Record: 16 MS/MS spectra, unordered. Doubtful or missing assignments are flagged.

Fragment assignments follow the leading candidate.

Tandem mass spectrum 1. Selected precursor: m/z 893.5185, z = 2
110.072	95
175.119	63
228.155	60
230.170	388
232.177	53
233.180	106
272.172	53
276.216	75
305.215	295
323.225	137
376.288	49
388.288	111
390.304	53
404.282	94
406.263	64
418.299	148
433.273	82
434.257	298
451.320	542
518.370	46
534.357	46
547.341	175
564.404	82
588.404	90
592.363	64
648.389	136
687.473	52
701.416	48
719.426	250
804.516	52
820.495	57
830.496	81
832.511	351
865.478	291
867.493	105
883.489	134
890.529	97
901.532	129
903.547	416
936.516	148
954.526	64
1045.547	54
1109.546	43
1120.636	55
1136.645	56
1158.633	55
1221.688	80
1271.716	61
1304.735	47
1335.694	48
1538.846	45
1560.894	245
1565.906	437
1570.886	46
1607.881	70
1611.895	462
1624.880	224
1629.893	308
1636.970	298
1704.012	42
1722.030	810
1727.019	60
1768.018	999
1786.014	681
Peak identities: y1 +K[+304.2071] at 451.320 | y5 at 883.489 | y6 +A at 954.526 | b1 +[+304.2071]-E at 434.257 | b2 +I at 547.341 | b3 +T at 648.389 | b4 +A at 719.426 | b5 +L at 832.511 | b6 +A at 903.547 | y2-CH4SO at 534.357 | y5-H2O at 865.478 | y6-CH4SO at 890.529 | y6-H2O at 936.516 | y8-H2O at 1120.636 | y9-H2O at 1221.688 | b4-H2O at 701.416 | b10-CH4SO at 1271.716 | a1 at 406.263 | a5 at 804.516 | intact tag at 305.215
Assignment: [+304.2071]-EITALAPSTM[+15.9949]K[+304.2071]
Confidence in the match: 60%
Other possibilities: [+304.2071]-EITALAP[+15.9949]STMK[+304.2071] (prob. 15%); another sequence or form (prob. 25%)
The fragments leave the site open.

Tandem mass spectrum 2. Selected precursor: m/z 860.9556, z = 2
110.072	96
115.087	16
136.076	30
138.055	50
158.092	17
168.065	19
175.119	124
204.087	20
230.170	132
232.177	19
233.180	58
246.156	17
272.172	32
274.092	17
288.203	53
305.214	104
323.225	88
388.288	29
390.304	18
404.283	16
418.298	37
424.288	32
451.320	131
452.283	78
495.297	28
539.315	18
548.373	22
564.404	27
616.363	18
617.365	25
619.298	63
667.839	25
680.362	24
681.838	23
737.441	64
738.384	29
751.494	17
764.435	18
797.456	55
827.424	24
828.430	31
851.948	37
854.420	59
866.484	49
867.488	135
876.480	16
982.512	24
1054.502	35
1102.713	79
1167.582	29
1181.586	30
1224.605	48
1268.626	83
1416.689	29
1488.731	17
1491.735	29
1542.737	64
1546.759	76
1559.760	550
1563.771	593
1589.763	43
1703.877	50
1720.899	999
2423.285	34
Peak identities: y1 +R at 175.119 | y2 +A at 246.156 | y7 at 737.441 | y8 +E at 866.484 | y11 +AED at 1181.586 | y12 +S at 1268.626 | b1 +[+304.2071]-F at 452.283 | b2 +S at 539.315 | b5 +AED at 854.420 | b7 +EA at 1054.502 | b8 +L at 1167.582 | b9 +G at 1224.605 | y1-NH3 at 158.092 | a1 at 424.288 | immonium H at 110.072 | intact tag at 305.214 | y8 13C at 867.488
Assignment: [+304.2071]-FSAEDEALGHIAR as its M+1 isotope
Confidence in the match: 99%

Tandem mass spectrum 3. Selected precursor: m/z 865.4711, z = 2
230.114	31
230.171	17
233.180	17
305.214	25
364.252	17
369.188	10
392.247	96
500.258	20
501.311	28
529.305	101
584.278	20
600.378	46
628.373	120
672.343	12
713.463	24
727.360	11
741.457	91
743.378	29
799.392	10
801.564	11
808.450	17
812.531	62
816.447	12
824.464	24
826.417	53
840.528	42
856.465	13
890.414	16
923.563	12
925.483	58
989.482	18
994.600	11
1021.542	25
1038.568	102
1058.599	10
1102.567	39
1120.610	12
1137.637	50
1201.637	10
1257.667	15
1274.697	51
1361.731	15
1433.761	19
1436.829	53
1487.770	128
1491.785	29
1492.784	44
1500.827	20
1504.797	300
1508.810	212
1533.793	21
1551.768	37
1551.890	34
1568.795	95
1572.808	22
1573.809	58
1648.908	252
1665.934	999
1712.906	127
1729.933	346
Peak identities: y2 +PN at 230.114 | y4 +NR at 500.258 | y6 +AT at 672.343 | y7 +A at 743.378 | y8 +M[+15.9949] at 890.414 | y9 +V at 989.482 | y10 +I at 1102.567 | y11 +V at 1201.637 | b1 +[+304.2071]-S at 392.247 | b2 +H at 529.305 | b3 +V at 628.373 | b4 +I at 741.457 | b5 +V at 840.528 | b7 +M[+15.9949]A at 1058.599 | b11 at 1500.827 | y3-NH3 at 369.188 | y5-NH3 at 584.278 | y8-CH4SO at 826.417 | y9-CH4SO at 925.483 | y10-CH4SO at 1038.568 | y11-CH4SO at 1137.637 | y12-CH4SO at 1274.697 | b6-CH4SO at 923.563 | b7-CH4SO at 994.600 | b11-CH4SO at 1436.829 | a1 at 364.252 | a2 at 501.311 | a3 at 600.378 | a4 at 713.463 | a5 at 812.531 | precursor-H2O²⁺ at 856.465 | precursor at 1729.933 | intact tag at 305.214
Assignment: [+304.2071]-SHVIVM[+15.9949]AATNRPN
Confidence in the match: 99%

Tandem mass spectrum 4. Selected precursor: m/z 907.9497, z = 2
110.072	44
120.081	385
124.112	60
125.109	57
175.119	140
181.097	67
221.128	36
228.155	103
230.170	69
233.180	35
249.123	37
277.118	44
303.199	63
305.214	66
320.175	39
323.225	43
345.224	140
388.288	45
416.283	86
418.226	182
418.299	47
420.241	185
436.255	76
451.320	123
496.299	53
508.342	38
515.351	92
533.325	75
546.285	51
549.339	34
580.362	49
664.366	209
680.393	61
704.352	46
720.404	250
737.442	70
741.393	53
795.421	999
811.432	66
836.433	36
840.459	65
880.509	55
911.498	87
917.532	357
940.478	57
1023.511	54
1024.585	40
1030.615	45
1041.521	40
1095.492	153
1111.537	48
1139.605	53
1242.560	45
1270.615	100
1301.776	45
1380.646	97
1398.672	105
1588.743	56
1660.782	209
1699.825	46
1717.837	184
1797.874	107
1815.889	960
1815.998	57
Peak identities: none
Assignment: unassigned

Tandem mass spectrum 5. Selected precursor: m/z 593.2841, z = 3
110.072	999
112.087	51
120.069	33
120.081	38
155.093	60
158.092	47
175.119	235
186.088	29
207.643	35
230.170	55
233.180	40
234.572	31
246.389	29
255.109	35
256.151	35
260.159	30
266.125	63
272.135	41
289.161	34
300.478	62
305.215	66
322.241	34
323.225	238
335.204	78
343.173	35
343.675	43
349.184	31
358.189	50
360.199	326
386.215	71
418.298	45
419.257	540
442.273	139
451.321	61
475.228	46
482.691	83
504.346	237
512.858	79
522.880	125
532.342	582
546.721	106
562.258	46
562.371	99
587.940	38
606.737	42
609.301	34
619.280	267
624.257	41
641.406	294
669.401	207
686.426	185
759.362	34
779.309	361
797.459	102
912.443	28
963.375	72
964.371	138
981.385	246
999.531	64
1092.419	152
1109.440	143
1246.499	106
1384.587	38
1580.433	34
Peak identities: y1 +R at 175.119 | y2 +N at 289.161 | y3 +A at 360.199 | y4 +D at 475.228 | y5 +S at 562.258 | y6 +G at 619.280 | y7 +C[+57.0215] at 779.309 | y8 +W[+15.9949] at 981.385 | y9 +Q at 1109.440 | y10 +H at 1246.499 | b1 +[+304.2071]-N at 419.257 | b2 +I at 532.342 | b3 +H at 669.401 | b3²⁺ at 335.204 | b4 +Q at 797.459 | b5 +W[+15.9949] at 999.531 | y1-NH3 at 158.092 | y2-NH3 at 272.135 | y3-NH3 at 343.173 | y8-H2O at 963.375 | y9-NH3 at 1092.419 | a2 at 504.346 | a3 at 641.406 | int. AN at 186.088 | int. HQ at 266.125 | immonium H at 110.072 | immonium R-NH3 at 112.087 | intact tag at 305.215
Assignment: [+304.2071]-NIHQW[+15.9949]C[+57.0215]GSDANR
Confidence in the match: 90%

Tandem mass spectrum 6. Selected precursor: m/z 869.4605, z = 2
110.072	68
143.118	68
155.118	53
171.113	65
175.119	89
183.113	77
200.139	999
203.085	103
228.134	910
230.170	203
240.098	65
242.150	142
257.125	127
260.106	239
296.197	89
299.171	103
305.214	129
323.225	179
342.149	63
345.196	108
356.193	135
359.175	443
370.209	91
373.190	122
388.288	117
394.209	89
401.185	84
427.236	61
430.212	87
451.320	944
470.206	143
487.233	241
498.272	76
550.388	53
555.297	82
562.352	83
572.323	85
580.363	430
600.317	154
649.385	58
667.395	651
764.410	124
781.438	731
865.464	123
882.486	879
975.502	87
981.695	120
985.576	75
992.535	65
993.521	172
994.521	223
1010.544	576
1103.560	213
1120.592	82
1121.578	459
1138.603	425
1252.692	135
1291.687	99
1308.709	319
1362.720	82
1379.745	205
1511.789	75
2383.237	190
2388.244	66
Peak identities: y1 +K[+304.2071] at 451.320 | y2 +E at 580.363 | y3 +S at 667.395 | y4 +N at 781.438 | y5 +T at 882.486 | y6 +Q at 1010.544 | y7 +Q at 1138.603 | y9 +GL at 1308.709 | y10 +A at 1379.745 | b2 +NI at 228.134 | b3 +M at 359.175 | b4 +A at 430.212 | b5 +G at 487.233 | b6 +L at 600.317 | y2-H2O at 562.352 | y3-H2O at 649.385 | y4-NH3 at 764.410 | y5-NH3 at 865.464 | y6-H2O at 992.535 | y6-NH3 at 993.521 | y7-H2O at 1120.592 | y7-NH3 at 1121.578 | y9-NH3 at 1291.687 | y10-NH3 at 1362.720 | b3-NH3 at 342.149 | b5-NH3 at 470.206 | a2 at 200.139 | a6 at 572.323 | int. GL-CO at 143.118 | int. GL at 171.113 | int. MA at 203.085 | int. LQ at 242.150 | int. QQ at 257.125 | int. MAG at 260.106 | int. GLQ at 299.171 | int. LQQ at 370.209 | int. IMAG at 373.190 | intact tag at 305.214
Assignment: NIMAGLQQTNSEK[+304.2071]
Confidence in the match: 99%

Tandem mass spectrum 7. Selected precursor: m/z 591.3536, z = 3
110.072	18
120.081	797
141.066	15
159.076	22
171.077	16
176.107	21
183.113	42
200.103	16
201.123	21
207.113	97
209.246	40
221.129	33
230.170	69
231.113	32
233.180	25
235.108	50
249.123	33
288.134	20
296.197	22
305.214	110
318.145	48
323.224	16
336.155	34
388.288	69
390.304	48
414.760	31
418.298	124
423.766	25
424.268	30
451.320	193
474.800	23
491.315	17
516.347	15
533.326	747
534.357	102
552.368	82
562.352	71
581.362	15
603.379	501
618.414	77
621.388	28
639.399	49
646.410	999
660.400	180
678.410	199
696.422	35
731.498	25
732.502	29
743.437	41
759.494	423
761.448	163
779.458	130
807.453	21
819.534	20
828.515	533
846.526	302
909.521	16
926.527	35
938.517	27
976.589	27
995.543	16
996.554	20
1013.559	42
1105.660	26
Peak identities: none
Assignment: unassigned

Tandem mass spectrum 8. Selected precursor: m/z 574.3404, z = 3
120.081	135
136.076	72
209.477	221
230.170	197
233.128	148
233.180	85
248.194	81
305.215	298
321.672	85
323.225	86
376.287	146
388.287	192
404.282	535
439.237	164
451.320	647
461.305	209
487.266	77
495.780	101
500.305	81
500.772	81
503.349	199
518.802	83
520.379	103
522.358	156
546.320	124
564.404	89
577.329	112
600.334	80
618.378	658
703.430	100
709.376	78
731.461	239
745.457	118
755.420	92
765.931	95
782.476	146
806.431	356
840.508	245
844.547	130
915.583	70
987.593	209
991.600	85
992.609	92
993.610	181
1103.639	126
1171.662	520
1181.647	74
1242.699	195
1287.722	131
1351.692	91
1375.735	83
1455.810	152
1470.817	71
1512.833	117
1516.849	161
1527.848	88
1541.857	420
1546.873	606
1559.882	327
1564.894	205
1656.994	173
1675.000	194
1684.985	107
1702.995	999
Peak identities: none
Assignment: no peptide assigned

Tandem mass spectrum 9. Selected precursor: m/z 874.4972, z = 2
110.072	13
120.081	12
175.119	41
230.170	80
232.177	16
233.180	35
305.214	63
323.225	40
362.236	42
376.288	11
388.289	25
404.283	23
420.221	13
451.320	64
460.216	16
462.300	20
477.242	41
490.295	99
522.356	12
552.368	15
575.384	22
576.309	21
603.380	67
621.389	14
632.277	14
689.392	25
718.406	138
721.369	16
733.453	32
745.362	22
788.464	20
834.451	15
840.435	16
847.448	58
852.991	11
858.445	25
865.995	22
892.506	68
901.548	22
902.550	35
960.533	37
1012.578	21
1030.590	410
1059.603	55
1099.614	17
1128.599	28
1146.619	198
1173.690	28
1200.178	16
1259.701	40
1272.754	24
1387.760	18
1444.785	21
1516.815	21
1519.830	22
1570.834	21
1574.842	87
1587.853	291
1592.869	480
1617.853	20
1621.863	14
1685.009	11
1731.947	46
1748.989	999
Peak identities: y1 +R at 175.119 | y4 +GST at 420.221 | y5 +G at 477.242 | y6 +V at 576.309 | y7 +L at 689.392 | y8 +V at 788.464 | y9 +I at 901.548 | y10 +E at 1030.590 | b1 +[+304.2071]-G at 362.236 | b2 +Q at 490.295 | b3 +I at 603.380 | b4 +N[+0.9840] at 718.406 | b5 +E at 847.448 | b6 +I at 960.533 | b7 +V at 1059.603 | y5-NH3 at 460.216 | y10-H2O at 1012.578 | y11-NH3 at 1128.599 | a2 at 462.300 | a3 at 575.384 | intact tag at 305.214
Assignment: [+304.2071]-GQIN[+0.9840]EIVLVGGSTR
Confidence in the match: 99%

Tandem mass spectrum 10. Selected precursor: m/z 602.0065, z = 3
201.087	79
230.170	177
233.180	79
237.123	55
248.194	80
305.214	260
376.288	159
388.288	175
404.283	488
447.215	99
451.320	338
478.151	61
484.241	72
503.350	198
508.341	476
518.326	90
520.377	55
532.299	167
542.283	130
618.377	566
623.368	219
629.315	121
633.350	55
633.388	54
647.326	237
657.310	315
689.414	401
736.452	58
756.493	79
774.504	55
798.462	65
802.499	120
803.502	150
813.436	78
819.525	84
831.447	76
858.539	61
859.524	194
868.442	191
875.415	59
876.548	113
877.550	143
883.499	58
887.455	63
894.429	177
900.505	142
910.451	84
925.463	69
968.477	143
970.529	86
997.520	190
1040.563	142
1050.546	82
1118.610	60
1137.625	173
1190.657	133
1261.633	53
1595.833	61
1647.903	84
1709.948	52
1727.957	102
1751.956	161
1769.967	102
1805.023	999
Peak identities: y1 +K[+304.2071] at 451.320 | y2 +G at 508.341 | y3 +D[+23.9581] at 647.326 | y5 +AI at 831.447 | b1 +[+304.2071]-V at 404.283 | b2 +V at 503.350 | b3 +D at 618.377 | b4 +A at 689.414 | b5 +L at 802.499 | b6 +G at 859.524 | y3-H2O at 629.315 | y5-H2O at 813.436 | a1 at 376.288 | a5 at 774.504 | intact tag at 305.214
Assignment: [+304.2071]-VVDALGNAIDGK[+304.2071] with an aluminium ion in place of three protons (+23.958 Da) (unlocalised)
Confidence in the match: 90%

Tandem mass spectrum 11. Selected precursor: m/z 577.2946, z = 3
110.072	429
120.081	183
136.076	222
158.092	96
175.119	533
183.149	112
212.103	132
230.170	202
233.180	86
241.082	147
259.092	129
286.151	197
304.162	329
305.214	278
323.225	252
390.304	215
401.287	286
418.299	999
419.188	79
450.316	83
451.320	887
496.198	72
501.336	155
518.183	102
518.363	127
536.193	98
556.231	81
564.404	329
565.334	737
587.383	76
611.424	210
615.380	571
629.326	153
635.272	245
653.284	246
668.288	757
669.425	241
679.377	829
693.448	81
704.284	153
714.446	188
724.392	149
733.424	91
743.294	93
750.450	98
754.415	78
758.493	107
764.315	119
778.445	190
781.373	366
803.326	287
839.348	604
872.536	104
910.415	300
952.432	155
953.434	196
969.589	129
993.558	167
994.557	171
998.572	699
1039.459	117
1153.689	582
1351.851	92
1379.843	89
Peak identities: y1 +R at 175.119 | y2 +E at 304.162 | y4 +ID[+23.9581] at 556.231 | y5 +P at 653.284 | y7 +GE at 839.348 | y8 +I at 952.432 | b1 +[+304.2071]-I at 418.299 | b2 +M[+15.9949] at 565.334 | b3 +N at 679.377 | b4 +V at 778.445 | y1-NH3 at 158.092 | y2-H2O at 286.151 | y5-H2O at 635.272 | y6-H2O at 764.315 | b2-CH4SO at 501.336 | b3-CH4SO at 615.380 | b4-CH4SO at 714.446 | a1 at 390.304 | a4 at 750.450 | intact tag at 305.214
Assignment: [+304.2071]-IM[+15.9949]NVIGEPIDER plus an aluminium ion in place of three protons (+23.958 Da), site not determined
Confidence in the match: 90%

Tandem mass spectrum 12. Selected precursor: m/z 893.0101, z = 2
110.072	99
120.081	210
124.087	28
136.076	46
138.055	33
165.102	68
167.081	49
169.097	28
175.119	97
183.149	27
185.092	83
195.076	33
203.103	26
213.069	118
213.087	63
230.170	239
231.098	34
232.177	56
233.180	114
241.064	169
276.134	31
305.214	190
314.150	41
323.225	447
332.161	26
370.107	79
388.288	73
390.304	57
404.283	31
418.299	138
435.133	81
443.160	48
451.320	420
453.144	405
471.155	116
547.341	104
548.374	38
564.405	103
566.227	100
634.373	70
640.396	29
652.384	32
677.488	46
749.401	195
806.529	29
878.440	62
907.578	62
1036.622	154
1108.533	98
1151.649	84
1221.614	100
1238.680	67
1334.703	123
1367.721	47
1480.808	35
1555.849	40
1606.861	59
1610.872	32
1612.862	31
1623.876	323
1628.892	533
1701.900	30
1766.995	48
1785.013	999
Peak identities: y1 +K[+304.2071] at 451.320 | y2 +L at 564.405 | y3 +L at 677.488 | y4 +E at 806.529 | y5 +T at 907.578 | y6 +E at 1036.622 | y7 +N[+0.9840] at 1151.649 | y8 +S at 1238.680 | y9 +E at 1367.721 | b1 +[+304.2071]-L at 418.299 | b2 +E at 547.341 | b3 +S at 634.373 | b4 +N[+0.9840] at 749.401 | b5 +E at 878.440 | b7 +TE at 1108.533 | b8 +L at 1221.614 | b9 +L at 1334.703 | a1 at 390.304 | precursor at 1785.013 | intact tag at 305.214
Assignment: [+304.2071]-LESN[+0.9840]ETELLK[+304.2071]
Confidence in the match: 99%

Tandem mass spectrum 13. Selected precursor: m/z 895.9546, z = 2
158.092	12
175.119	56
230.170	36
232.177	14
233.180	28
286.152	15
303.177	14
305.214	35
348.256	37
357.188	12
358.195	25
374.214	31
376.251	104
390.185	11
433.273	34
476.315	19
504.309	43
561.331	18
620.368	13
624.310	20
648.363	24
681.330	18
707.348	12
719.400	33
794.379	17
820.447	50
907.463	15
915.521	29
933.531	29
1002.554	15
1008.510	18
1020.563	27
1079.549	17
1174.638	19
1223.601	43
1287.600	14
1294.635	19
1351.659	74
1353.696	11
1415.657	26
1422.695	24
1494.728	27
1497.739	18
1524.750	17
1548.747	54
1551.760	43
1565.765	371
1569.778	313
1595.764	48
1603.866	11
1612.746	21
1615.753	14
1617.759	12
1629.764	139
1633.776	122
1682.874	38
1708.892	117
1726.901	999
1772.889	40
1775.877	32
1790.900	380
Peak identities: y1 +R at 175.119 | y3 +GA at 303.177 | y4 +A at 374.214 | y13 at 1287.600 | y15 +GA at 1415.657 | b1 +[+304.2071]-A at 376.251 | b2 +G at 433.273 | b3 +A at 504.309 | b4 +G at 561.331 | b5 +S at 648.363 | b6 +A at 719.400 | b7 +T at 820.447 | b8 +L at 933.531 | b9 +S at 1020.563 | y1-NH3 at 158.092 | y3-NH3 at 286.152 | y4-NH3 at 357.188 | b8-H2O at 915.521 | b9-H2O at 1002.554 | a1 at 348.256 | a3 at 476.315 | a5 at 620.368 | precursor at 1790.900 | intact tag at 305.214
Assignment: [+304.2071]-AGAGSATLSM[+31.9898]AYAGAR
Confidence in the match: 90%

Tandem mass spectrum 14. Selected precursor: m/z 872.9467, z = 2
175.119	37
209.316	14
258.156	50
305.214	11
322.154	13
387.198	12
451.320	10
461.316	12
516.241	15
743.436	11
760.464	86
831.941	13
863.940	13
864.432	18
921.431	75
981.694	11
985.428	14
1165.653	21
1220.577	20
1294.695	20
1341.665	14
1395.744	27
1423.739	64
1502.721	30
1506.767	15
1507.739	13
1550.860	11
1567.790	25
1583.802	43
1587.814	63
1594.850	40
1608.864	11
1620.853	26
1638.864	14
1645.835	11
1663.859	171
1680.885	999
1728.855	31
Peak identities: y1 +R at 175.119 | y2 +M[+15.9949] at 322.154 | y7 at 985.428 | b1 +[+304.2071]-R at 461.316 | b4 +LAD at 760.464 | b7 +IYE at 1165.653 | b8 +E at 1294.695 | b9 +E at 1423.739 | y2-CH4SO at 258.156 | y3-CH4SO at 387.198 | y4-CH4SO at 516.241 | y7-CH4SO at 921.431 | y10-CH4SO at 1220.577 | b4-NH3 at 743.436 | b10-CH4SO at 1506.767 | a9 at 1395.744 | precursor-H2O²⁺ at 863.940 | precursor-NH3²⁺ at 864.432 | intact tag at 305.214
Assignment: [+304.2071]-RLADIYEEEM[+15.9949]R
Confidence in the match: 90%

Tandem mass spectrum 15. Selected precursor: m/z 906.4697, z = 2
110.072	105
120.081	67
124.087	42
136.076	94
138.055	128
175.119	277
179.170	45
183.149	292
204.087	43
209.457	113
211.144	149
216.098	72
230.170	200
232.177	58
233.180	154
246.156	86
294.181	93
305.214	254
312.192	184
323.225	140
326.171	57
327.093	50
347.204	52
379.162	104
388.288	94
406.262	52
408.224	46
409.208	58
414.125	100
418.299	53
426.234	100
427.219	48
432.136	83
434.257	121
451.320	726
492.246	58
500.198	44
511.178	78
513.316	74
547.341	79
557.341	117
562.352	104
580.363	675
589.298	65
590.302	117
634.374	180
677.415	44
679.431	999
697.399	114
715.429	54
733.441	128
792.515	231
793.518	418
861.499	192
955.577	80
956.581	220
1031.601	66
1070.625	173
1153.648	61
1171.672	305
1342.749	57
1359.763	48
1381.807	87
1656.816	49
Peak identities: y1 +K[+304.2071] at 451.320 | y2 +E at 580.363 | y3 +V at 679.431 | y4 +I at 792.515 | y5 +Y at 955.577 | b5 at 432.136 | y2-H2O at 562.352 | y7-NH3 at 1153.648 | b4-H2O at 327.093 | b5-H2O at 414.125 | b6-H2O at 511.178 | int. PIT-H2O at 294.181 | int. PIT at 312.192 | int. TNY at 379.162 | int. PITN at 426.234 | int. ITNY at 492.246 | int. PITNY at 589.298 | immonium Y at 136.076 | intact tag at 305.214
Assignment: DDGGSPITNYIVEK[+304.2071]
Confidence in the match: 90%

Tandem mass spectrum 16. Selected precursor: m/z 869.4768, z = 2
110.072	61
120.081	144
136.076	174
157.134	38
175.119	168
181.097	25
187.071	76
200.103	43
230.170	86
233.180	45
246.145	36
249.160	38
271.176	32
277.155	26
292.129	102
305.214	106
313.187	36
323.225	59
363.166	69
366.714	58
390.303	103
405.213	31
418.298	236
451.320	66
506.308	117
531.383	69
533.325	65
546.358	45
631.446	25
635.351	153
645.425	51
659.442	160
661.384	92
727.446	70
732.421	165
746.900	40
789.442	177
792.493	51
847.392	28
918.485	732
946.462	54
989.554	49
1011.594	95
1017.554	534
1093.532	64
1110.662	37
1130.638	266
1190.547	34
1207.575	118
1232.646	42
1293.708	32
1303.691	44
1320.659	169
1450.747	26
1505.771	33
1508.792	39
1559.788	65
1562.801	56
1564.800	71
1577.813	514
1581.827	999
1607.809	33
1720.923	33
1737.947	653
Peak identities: y1 +R at 175.119 | y4 +AFI at 506.308 | y5 +E at 635.351 | y7 +DD[-18.0106] at 847.392 | y8 +V at 946.462 | y9 +F at 1093.532 | y10 +N at 1207.575 | y11 +L at 1320.659 | b1 +[+304.2071]-L at 418.298 | b2 +L at 531.383 | b3 +N at 645.425 | b4 +F at 792.493 | b8 at 1232.646 | b9 +A at 1303.691 | b10 +F at 1450.747 | y2-NH3 at 271.176 | y10-NH3 at 1190.547 | b6-NH3 at 989.554 | a1 at 390.303 | precursor at 1737.947 | immonium F at 120.081 | intact tag at 305.214
Assignment: [+304.2071]-LLNFVDD[-18.0106]EAFIR
Confidence in the match: 50%
Other possibilities: [+304.2071]-LLNFVD[-18.0106]DEAFIR (prob. 40%)
The fragments leave the site open.

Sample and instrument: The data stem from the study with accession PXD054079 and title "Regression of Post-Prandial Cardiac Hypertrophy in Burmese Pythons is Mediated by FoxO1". The material is from Python bivittatus. Ventricle lysed in SDS buffer, reduced/alkylated, SP3 digestion with Lys-C/trypsin, TMTpro 16-plex labelling, high-pH reversed-phase fractionation into 12 fractions, nano C18 LC on Q Exactive HF-X, HCD MS2 data-dependent top-15. Enzyme: trypsin. The experiment used Q Exactive HF-X as its mass spectrometer. The peak lists were processed by MaxQuant, which moves fragments of known charge to their 1+ m/z.